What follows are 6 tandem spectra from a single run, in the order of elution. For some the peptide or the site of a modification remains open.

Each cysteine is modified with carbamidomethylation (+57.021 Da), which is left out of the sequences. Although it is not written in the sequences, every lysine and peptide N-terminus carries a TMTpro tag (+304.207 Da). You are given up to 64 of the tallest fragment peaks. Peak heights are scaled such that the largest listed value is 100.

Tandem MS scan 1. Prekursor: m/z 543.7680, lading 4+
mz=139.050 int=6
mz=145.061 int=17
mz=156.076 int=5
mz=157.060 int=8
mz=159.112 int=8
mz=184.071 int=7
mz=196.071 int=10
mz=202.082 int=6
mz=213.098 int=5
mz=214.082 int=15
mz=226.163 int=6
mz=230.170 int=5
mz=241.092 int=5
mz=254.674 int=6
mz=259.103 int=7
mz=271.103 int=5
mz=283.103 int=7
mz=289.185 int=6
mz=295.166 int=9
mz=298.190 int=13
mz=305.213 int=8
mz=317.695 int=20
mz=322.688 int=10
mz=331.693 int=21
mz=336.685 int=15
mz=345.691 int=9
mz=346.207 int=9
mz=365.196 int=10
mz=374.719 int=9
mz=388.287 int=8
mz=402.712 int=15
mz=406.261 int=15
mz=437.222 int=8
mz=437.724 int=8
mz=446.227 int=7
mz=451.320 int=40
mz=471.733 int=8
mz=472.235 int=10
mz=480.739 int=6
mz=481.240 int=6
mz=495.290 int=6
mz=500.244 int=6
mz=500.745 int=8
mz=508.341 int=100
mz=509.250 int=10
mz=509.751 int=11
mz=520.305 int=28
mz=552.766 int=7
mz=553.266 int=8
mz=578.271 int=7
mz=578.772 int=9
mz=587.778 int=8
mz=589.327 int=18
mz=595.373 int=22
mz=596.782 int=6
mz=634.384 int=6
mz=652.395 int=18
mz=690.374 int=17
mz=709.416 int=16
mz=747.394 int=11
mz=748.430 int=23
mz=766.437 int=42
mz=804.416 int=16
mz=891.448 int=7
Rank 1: TNS(+79.97)TGGSSGSSVGGGSGK
Match probability: 0.95
Modified residues: phosphorylation on S3; Monoisotopic mass: 2171.0353 Da; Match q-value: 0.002; Organism: Homo sapiens; Order not fixed by the main ion series: S3-V12
Fragment assignments:
mz=139.050 int=6 unknown
mz=145.061 int=17 int GS
mz=156.076 int=5 unknown
mz=157.060 int=8 unknown
mz=159.112 int=8 unknown
mz=184.071 int=7 int GGS-H2O
mz=196.071 int=10 unknown
mz=202.082 int=6 int GGS
mz=213.098 int=5 unknown
mz=214.082 int=15 unknown
mz=226.163 int=6 y1^2
mz=230.170 int=5 unknown
mz=241.092 int=5 unknown
mz=254.674 int=6 y2^2
mz=259.103 int=7 int GGGS
mz=271.103 int=5 unknown
mz=283.103 int=7 unknown
mz=289.185 int=6 y3-H2O^2
mz=295.166 int=9 unknown
mz=298.190 int=13 y3^2
mz=305.213 int=8 tag ion
mz=317.695 int=20 y4-H2O^2
mz=322.688 int=10 unknown
mz=331.693 int=21 unknown
mz=336.685 int=15 unknown
mz=345.691 int=9 unknown
mz=346.207 int=9 y5-H2O^2
mz=365.196 int=10 unknown
mz=374.719 int=9 y6-H2O^2
mz=388.287 int=8 unknown
mz=402.712 int=15 unknown
mz=406.261 int=15 b1
mz=437.222 int=8 unknown
mz=437.724 int=8 unknown
mz=446.227 int=7 unknown
mz=451.320 int=40 y1
mz=471.733 int=8 unknown
mz=472.235 int=10 unknown
mz=480.739 int=6 unknown
mz=481.240 int=6 unknown
mz=495.290 int=6 unknown
mz=500.244 int=6 unknown
mz=500.745 int=8 unknown
mz=508.341 int=100 y2
mz=509.250 int=10 unknown
mz=509.751 int=11 unknown
mz=520.305 int=28 b2
mz=552.766 int=7 unknown
mz=553.266 int=8 unknown
mz=578.271 int=7 unknown
mz=578.772 int=9 unknown
mz=587.778 int=8 unknown
mz=589.327 int=18 b3-H3PO4
mz=595.373 int=22 y3
mz=596.782 int=6 unknown
mz=634.384 int=6 y4-H2O
mz=652.395 int=18 y4
mz=690.374 int=17 b4-H3PO4
mz=709.416 int=16 y5
mz=747.394 int=11 b5-H3PO4
mz=748.430 int=23 y6-H2O
mz=766.437 int=42 y6
mz=804.416 int=16 b6-H3PO4
mz=891.448 int=7 b7-H3PO4

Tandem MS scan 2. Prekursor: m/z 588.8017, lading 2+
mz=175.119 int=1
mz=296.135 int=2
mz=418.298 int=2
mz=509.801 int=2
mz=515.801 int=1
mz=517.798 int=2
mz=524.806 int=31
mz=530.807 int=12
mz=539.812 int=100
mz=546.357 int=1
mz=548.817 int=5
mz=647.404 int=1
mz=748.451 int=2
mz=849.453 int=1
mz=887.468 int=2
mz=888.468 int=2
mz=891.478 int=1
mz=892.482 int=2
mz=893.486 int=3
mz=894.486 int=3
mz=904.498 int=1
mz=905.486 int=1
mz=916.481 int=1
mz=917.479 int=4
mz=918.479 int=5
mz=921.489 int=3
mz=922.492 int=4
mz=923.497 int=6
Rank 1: LQTTSS(+79.97)R
Match probability: 0.50
Alternatives: LQTTS(+79.97)SR - 0.50
Organism: Homo sapiens
Fragment assignments (first sequence):
mz=175.119 int=1 y1
mz=296.135 int=2 unknown
mz=418.298 int=2 b1
mz=509.801 int=2 unknown
mz=515.801 int=1 unknown
mz=517.798 int=2 unknown
mz=524.806 int=31 unknown
mz=530.807 int=12 unknown
mz=539.812 int=100 precursor-H3PO4^2
mz=546.357 int=1 b2
mz=548.817 int=5 unknown
mz=647.404 int=1 b3
mz=748.451 int=2 b4
mz=849.453 int=1 unknown
mz=887.468 int=2 unknown
mz=888.468 int=2 unknown
mz=891.478 int=1 unknown
mz=892.482 int=2 unknown
mz=893.486 int=3 unknown
mz=894.486 int=3 unknown
mz=904.498 int=1 b6-H3PO4
mz=905.486 int=1 unknown
mz=916.481 int=1 unknown
mz=917.479 int=4 unknown
mz=918.479 int=5 unknown
mz=921.489 int=3 unknown
mz=922.492 int=4 unknown
mz=923.497 int=6 unknown

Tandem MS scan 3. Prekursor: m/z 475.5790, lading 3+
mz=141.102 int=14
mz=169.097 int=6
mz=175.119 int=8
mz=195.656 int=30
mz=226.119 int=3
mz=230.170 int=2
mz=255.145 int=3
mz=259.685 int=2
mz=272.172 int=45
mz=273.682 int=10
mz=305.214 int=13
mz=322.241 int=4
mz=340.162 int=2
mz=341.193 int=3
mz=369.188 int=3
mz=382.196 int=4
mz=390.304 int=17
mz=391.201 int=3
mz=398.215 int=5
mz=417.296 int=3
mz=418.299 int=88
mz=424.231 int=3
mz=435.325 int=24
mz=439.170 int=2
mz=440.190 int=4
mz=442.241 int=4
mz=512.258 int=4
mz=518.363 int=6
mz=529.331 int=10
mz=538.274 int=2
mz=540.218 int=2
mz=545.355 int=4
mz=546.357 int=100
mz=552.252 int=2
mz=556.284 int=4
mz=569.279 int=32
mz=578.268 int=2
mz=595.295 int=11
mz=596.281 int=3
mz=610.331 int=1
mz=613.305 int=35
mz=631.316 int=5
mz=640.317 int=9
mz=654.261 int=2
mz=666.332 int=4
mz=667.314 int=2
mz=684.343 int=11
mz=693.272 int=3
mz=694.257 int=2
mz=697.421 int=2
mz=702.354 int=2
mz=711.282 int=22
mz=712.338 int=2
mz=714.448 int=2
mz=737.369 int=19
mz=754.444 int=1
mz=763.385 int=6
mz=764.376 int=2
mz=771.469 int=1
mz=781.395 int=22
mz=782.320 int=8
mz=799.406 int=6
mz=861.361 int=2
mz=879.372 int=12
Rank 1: IQPAGNTS(+79.97)PR
Match probability: 0.99
Modified residues: phosphorylation on S8; Monoisotopic mass: 1423.7145 Da; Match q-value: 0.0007; Organism: Homo sapiens; Order not fixed by the main ion series: none
Fragment assignments:
mz=141.102 int=14 int PA-CO
mz=169.097 int=6 int PA
mz=175.119 int=8 y1
mz=195.656 int=30 unknown
mz=226.119 int=3 int QP
mz=230.170 int=2 unknown
mz=255.145 int=3 y2-NH3
mz=259.685 int=2 unknown
mz=272.172 int=45 y2
mz=273.682 int=10 unknown
mz=305.214 int=13 tag ion
mz=322.241 int=4 unknown
mz=340.162 int=2 int PAGN
mz=341.193 int=3 y3-H3PO4
mz=369.188 int=3 unknown
mz=382.196 int=4 unknown
mz=390.304 int=17 a1
mz=391.201 int=3 y8-H3PO4^2
mz=398.215 int=5 unknown
mz=417.296 int=3 unknown
mz=418.299 int=88 b1
mz=424.231 int=3 unknown
mz=435.325 int=24 unknown
mz=439.170 int=2 y3
mz=440.190 int=4 y8^2
mz=442.241 int=4 y4-H3PO4
mz=512.258 int=4 unknown
mz=518.363 int=6 a2
mz=529.331 int=10 b2-NH3
mz=538.274 int=2 unknown
mz=540.218 int=2 y4
mz=545.355 int=4 unknown
mz=546.357 int=100 b2
mz=552.252 int=2 unknown
mz=556.284 int=4 y5-H3PO4
mz=569.279 int=32 unknown
mz=578.268 int=2 unknown
mz=595.295 int=11 unknown
mz=596.281 int=3 unknown
mz=610.331 int=1 unknown
mz=613.305 int=35 y6-H3PO4
mz=631.316 int=5 unknown
mz=640.317 int=9 unknown
mz=654.261 int=2 y5
mz=666.332 int=4 unknown
mz=667.314 int=2 unknown
mz=684.343 int=11 y7-H3PO4
mz=693.272 int=3 y6-H2O
mz=694.257 int=2 y6-NH3
mz=697.421 int=2 b4-NH3
mz=702.354 int=2 unknown
mz=711.282 int=22 y6
mz=712.338 int=2 unknown
mz=714.448 int=2 b4
mz=737.369 int=19 unknown
mz=754.444 int=1 b5-NH3
mz=763.385 int=6 unknown
mz=764.376 int=2 unknown
mz=771.469 int=1 b5
mz=781.395 int=22 y8-H3PO4
mz=782.320 int=8 y7
mz=799.406 int=6 unknown
mz=861.361 int=2 y8-H2O
mz=879.372 int=12 y8

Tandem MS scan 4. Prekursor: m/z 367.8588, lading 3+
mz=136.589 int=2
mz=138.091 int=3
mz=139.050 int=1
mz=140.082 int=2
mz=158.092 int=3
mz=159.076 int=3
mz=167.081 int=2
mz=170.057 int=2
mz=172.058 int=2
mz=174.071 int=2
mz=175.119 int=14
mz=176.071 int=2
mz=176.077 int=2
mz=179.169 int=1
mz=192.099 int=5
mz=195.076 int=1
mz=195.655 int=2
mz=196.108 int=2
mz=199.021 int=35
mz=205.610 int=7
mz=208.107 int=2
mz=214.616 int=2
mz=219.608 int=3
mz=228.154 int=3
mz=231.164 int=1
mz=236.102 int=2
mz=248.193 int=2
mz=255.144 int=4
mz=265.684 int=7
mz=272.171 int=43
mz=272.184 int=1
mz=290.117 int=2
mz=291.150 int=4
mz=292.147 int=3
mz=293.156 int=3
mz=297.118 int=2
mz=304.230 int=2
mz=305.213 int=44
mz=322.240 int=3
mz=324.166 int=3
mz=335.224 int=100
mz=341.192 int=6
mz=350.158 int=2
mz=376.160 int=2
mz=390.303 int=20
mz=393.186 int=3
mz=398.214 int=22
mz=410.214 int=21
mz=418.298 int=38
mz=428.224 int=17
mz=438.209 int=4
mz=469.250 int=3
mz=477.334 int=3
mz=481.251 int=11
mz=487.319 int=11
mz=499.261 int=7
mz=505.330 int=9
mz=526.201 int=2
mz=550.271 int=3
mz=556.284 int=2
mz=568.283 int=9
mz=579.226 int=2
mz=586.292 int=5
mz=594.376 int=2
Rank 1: LSASS(+79.97)PR
Match probability: 0.85
Alternatives: ISAS(+79.97)SPR - 0.10
Modified residues: phosphorylation on S5; Monoisotopic mass: 1100.5552 Da; Order not fixed by the main ion series: S4-S5
Fragment assignments (first sequence):
mz=136.589 int=2 y2^2
mz=138.091 int=3 unknown
mz=139.050 int=1 unknown
mz=140.082 int=2 unknown
mz=158.092 int=3 y1-NH3
mz=159.076 int=3 unknown
mz=167.081 int=2 unknown
mz=170.057 int=2 unknown
mz=172.058 int=2 unknown
mz=174.071 int=2 unknown
mz=175.119 int=14 y1
mz=176.071 int=2 y4^3
mz=176.077 int=2 unknown
mz=179.169 int=1 unknown
mz=192.099 int=5 unknown
mz=195.076 int=1 unknown
mz=195.655 int=2 unknown
mz=196.108 int=2 unknown
mz=199.021 int=35 unknown
mz=205.610 int=7 unknown
mz=208.107 int=2 unknown
mz=214.616 int=2 y4-H3PO4^2
mz=219.608 int=3 unknown
mz=228.154 int=3 unknown
mz=231.164 int=1 unknown
mz=236.102 int=2 unknown
mz=248.193 int=2 unknown
mz=255.144 int=4 y2-NH3
mz=265.684 int=7 unknown
mz=272.171 int=43 y2
mz=272.184 int=1 unknown
mz=290.117 int=2 y5-H2O^2
mz=291.150 int=4 unknown
mz=292.147 int=3 unknown
mz=293.156 int=3 unknown
mz=297.118 int=2 unknown
mz=304.230 int=2 unknown
mz=305.213 int=44 tag ion
mz=322.240 int=3 unknown
mz=324.166 int=3 unknown
mz=335.224 int=100 unknown
mz=341.192 int=6 y3-H3PO4
mz=350.158 int=2 unknown
mz=376.160 int=2 unknown
mz=390.303 int=20 a1
mz=393.186 int=3 unknown
mz=398.214 int=22 unknown
mz=410.214 int=21 unknown
mz=418.298 int=38 b1
mz=428.224 int=17 y4-H3PO4
mz=438.209 int=4 unknown
mz=469.250 int=3 unknown
mz=477.334 int=3 a2
mz=481.251 int=11 unknown
mz=487.319 int=11 b2-H2O
mz=499.261 int=7 y5-H3PO4
mz=505.330 int=9 b2
mz=526.201 int=2 y4
mz=550.271 int=3 unknown
mz=556.284 int=2 unknown
mz=568.283 int=9 unknown
mz=579.226 int=2 y5-H2O
mz=586.292 int=5 y6-H3PO4
mz=594.376 int=2 unknown

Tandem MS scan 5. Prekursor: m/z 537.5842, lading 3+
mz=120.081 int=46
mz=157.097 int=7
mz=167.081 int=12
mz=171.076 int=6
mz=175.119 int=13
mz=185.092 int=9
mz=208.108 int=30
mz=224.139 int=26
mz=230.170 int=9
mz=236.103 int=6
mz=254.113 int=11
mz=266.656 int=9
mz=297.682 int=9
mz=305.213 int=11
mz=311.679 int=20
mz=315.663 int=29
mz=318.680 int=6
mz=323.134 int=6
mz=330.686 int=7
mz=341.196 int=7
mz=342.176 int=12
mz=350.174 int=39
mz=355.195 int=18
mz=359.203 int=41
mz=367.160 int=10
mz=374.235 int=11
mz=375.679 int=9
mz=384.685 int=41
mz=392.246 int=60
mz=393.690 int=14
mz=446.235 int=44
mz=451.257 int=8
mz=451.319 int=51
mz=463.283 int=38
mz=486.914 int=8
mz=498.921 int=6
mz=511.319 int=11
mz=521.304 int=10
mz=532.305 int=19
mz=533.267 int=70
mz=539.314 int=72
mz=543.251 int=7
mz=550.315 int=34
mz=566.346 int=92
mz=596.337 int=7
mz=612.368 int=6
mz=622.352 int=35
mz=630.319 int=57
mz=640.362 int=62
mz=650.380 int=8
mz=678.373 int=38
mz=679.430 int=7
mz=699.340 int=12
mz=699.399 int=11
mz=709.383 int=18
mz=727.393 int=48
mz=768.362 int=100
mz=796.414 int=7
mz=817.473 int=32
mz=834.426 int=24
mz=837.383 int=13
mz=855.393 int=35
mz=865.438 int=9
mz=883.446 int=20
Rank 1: SFTSSS(+79.97)PSSPSR
Match probability: 0.95
Modified residues: phosphorylation on S6; Monoisotopic mass: 1609.7310 Da; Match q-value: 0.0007; Organism: Homo sapiens; Order not fixed by the main ion series: S5-S6, P10-S11
Fragment assignments:
mz=120.081 int=46 immonium F
mz=157.097 int=7 int PS-CO
mz=167.081 int=12 int PS-H2O
mz=171.076 int=6 unknown
mz=175.119 int=13 y1
mz=185.092 int=9 int PS
mz=208.108 int=30 unknown
mz=224.139 int=26 unknown
mz=230.170 int=9 unknown
mz=236.103 int=6 unknown
mz=254.113 int=11 unknown
mz=266.656 int=9 unknown
mz=297.682 int=9 unknown
mz=305.213 int=11 tag ion
mz=311.679 int=20 unknown
mz=315.663 int=29 y6^2
mz=318.680 int=6 unknown
mz=323.134 int=6 unknown
mz=330.686 int=7 unknown
mz=341.196 int=7 y3-H2O
mz=342.176 int=12 y3-NH3
mz=350.174 int=39 y7-H3PO4^2
mz=355.195 int=18 unknown
mz=359.203 int=41 y3
mz=367.160 int=10 unknown
mz=374.235 int=11 unknown
mz=375.679 int=9 unknown
mz=384.685 int=41 unknown
mz=392.246 int=60 b1
mz=393.690 int=14 y8-H3PO4^2
mz=446.235 int=44 y4
mz=451.257 int=8 unknown
mz=451.319 int=51 unknown
mz=463.283 int=38 unknown
mz=486.914 int=8 unknown
mz=498.921 int=6 unknown
mz=511.319 int=11 a2
mz=521.304 int=10 b2-H2O
mz=532.305 int=19 unknown
mz=533.267 int=70 y5
mz=539.314 int=72 b2
mz=543.251 int=7 unknown
mz=550.315 int=34 unknown
mz=566.346 int=92 unknown
mz=596.337 int=7 unknown
mz=612.368 int=6 a3
mz=622.352 int=35 b3-H2O
mz=630.319 int=57 y6
mz=640.362 int=62 b3
mz=650.380 int=8 unknown
mz=678.373 int=38 unknown
mz=679.430 int=7 unknown
mz=699.340 int=12 y7-H3PO4
mz=699.399 int=11 a4
mz=709.383 int=18 b4-H2O
mz=727.393 int=48 b4
mz=768.362 int=100 unknown
mz=796.414 int=7 b5-H2O
mz=817.473 int=32 unknown
mz=834.426 int=24 unknown
mz=837.383 int=13 unknown
mz=855.393 int=35 unknown
mz=865.438 int=9 unknown
mz=883.446 int=20 b6-H3PO4

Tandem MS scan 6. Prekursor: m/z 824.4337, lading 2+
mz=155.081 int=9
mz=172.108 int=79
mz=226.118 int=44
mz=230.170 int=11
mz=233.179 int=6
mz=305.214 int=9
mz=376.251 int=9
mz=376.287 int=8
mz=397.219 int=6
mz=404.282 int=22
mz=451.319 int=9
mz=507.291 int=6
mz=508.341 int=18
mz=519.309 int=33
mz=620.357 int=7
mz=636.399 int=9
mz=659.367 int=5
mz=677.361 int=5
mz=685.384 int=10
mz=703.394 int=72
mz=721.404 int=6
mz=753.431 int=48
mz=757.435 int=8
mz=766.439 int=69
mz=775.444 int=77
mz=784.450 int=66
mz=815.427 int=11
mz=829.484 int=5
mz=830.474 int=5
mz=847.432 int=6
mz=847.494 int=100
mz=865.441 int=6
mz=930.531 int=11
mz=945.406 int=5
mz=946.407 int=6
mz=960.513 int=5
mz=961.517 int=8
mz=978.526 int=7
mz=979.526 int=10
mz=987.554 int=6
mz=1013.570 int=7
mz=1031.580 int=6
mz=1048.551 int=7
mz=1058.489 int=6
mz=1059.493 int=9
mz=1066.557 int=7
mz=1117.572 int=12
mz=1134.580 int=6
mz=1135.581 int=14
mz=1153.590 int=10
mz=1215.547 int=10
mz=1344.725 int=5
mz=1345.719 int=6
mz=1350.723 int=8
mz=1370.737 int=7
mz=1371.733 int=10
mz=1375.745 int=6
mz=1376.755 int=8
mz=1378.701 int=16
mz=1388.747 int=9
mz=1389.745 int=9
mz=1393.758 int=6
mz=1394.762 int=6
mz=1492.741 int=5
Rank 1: VDTT(+79.97)PNQGK
Match probability: 0.99
Modified residues: phosphorylation on T4; Monoisotopic mass: 1646.8526 Da; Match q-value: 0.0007; Organism: Homo sapiens; Order not fixed by the main ion series: P5-N6
Fragment assignments:
mz=155.081 int=9 unknown
mz=172.108 int=79 unknown
mz=226.118 int=44 unknown
mz=230.170 int=11 unknown
mz=233.179 int=6 unknown
mz=305.214 int=9 tag ion
mz=376.251 int=9 unknown
mz=376.287 int=8 a1
mz=397.219 int=6 unknown
mz=404.282 int=22 b1
mz=451.319 int=9 y1
mz=507.291 int=6 unknown
mz=508.341 int=18 y2
mz=519.309 int=33 b2
mz=620.357 int=7 b3
mz=636.399 int=9 y3
mz=659.367 int=5 unknown
mz=677.361 int=5 unknown
mz=685.384 int=10 unknown
mz=703.394 int=72 b4-H3PO4
mz=721.404 int=6 unknown
mz=753.431 int=48 unknown
mz=757.435 int=8 unknown
mz=766.439 int=69 unknown
mz=775.444 int=77 precursor-H3PO4^2
mz=784.450 int=66 unknown
mz=815.427 int=11 precursor-H2O^2
mz=829.484 int=5 unknown
mz=830.474 int=5 y5-NH3
mz=847.432 int=6 unknown
mz=847.494 int=100 y5
mz=865.441 int=6 unknown
mz=930.531 int=11 y6-H3PO4
mz=945.406 int=5 unknown
mz=946.407 int=6 unknown
mz=960.513 int=5 unknown
mz=961.517 int=8 unknown
mz=978.526 int=7 unknown
mz=979.526 int=10 unknown
mz=987.554 int=6 unknown
mz=1013.570 int=7 unknown
mz=1031.580 int=6 y7-H3PO4
mz=1048.551 int=7 unknown
mz=1058.489 int=6 unknown
mz=1059.493 int=9 unknown
mz=1066.557 int=7 unknown
mz=1117.572 int=12 unknown
mz=1134.580 int=6 unknown
mz=1135.581 int=14 unknown
mz=1153.590 int=10 unknown
mz=1215.547 int=10 unknown
mz=1344.725 int=5 unknown
mz=1345.719 int=6 unknown
mz=1350.723 int=8 unknown
mz=1370.737 int=7 unknown
mz=1371.733 int=10 unknown
mz=1375.745 int=6 unknown
mz=1376.755 int=8 unknown
mz=1378.701 int=16 unknown
mz=1388.747 int=9 unknown
mz=1389.745 int=9 unknown
mz=1393.758 int=6 unknown
mz=1394.762 int=6 unknown
mz=1492.741 int=5 unknown

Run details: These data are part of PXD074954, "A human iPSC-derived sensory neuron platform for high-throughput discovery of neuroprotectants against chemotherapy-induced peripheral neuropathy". The origin of the sample is Homo sapiens. The sample: run type: fraction series; extract: Fe-NTA phosphopeptide enrichment; fraction: 6. Enzymatic digestion was performed using trypsin. The peptide ions were fragmented by HCD; the mass spectrometer was Orbitrap Ascend.